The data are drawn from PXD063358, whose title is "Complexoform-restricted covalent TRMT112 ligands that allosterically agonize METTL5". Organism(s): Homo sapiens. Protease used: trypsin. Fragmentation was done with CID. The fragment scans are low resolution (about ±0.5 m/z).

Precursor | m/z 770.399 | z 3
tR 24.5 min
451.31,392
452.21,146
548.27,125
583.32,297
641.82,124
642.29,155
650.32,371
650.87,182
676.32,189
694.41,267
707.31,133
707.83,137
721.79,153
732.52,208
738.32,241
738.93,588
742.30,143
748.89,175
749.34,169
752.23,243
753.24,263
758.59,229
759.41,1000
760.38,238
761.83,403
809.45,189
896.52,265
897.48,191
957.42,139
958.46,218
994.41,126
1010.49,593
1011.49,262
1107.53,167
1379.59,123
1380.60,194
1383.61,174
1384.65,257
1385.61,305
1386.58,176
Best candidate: NPK(tmtpro)DPESNINSDNEK(tmtpro)
Chance of being right: 0.90
Modifications: a TMTpro tag on K3 and a TMTpro tag on K15 | Molecular formula: C84[13C]14H159N23[15N]4O36 | Matched intensity: 46% | Protein match: ATP-dependent DNA/RNA helicase DHX36 (DHX36, Q9H2U1) | Location: 815-829 | Protein's organism: Homo sapiens | Observed mass: 2308.175 Da | Residues whose order the peaks leave open: P2-D4, P5-I9, N13-E14
Fragment annotation: 451.31 is y1, 452.21 is y1 M+1, 641.82 is b9-NH3^2+ or b9-H2O^2+, 650.32 is b9^2+, 676.32 is y3-H2O, 694.41 is y3, 707.83 is b10^2+, 732.52 is y14^3+, 759.41 is b4, 760.38 is b4 M+1, 809.45 is y4, 896.52 is y5, 897.48 is y5 M+1, 1010.49 is y6, 1011.49 is y6 M+1